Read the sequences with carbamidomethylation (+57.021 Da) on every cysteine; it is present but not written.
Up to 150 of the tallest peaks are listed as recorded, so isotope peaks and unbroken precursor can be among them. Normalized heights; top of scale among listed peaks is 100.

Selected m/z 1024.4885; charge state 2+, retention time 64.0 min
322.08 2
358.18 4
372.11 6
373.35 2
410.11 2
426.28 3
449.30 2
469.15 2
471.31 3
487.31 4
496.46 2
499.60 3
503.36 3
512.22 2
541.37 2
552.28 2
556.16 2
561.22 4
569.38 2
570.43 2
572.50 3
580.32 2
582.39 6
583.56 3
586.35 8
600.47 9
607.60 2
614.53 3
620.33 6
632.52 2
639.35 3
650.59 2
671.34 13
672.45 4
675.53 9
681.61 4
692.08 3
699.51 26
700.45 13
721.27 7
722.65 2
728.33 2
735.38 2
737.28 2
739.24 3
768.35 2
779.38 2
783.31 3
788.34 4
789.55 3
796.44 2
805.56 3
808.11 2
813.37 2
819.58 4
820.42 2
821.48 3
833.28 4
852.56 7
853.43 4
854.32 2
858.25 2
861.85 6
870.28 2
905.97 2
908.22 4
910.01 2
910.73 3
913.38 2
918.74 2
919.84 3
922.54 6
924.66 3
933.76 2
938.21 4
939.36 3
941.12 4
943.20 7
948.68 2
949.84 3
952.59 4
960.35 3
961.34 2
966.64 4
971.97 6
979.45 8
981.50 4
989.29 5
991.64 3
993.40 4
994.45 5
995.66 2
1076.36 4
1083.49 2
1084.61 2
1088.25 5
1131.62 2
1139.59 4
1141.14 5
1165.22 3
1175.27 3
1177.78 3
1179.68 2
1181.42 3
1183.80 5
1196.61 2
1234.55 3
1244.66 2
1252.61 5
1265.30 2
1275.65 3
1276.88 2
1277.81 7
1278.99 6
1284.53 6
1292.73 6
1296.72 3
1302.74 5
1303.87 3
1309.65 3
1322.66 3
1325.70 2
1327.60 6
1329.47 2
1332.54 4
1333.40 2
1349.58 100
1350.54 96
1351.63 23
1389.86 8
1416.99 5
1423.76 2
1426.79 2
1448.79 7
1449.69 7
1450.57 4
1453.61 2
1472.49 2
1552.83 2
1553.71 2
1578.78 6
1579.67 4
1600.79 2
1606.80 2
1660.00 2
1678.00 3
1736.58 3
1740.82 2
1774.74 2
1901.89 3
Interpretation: LEEVEVPLGDDMPQWYK (prob. 0.99)
PTMs: none
Monoisotopic mass: 2046.9608 Da
Bond coverage: 10 of 16
Precursor neutral mass: 2046.962 Da
Assignments: b4+ at 471.31, y3+ at 496.46, b5-H2O+ at 582.39, b5+ at 600.47, a6+ at 671.34, y11++ at 675.53, b6+ at 699.51, b6+ isotope at 700.45, y6+ at 852.56, y6+ isotope at 853.43, b9-H2O+ at 948.68, b9+ at 966.64, y9+ at 1139.59, b11+ at 1196.61, y10-H2O+ at 1234.55, y10+ at 1252.61, b12-H2O+ at 1309.65, b12+ at 1327.60, y11+ at 1349.58, y11+ isotope at 1350.54, y12+ at 1448.79, y12+ isotope at 1449.69, b14+ at 1552.83, b14+ isotope at 1553.71, b16+ at 1901.89

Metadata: The sample is from Trypanosoma cruzi Dm28c. Digestion: trypsin. The peptides were measured on LTQ Orbitrap XL ETD. Fragments were measured at unit resolution, so match them within 0.5 m/z.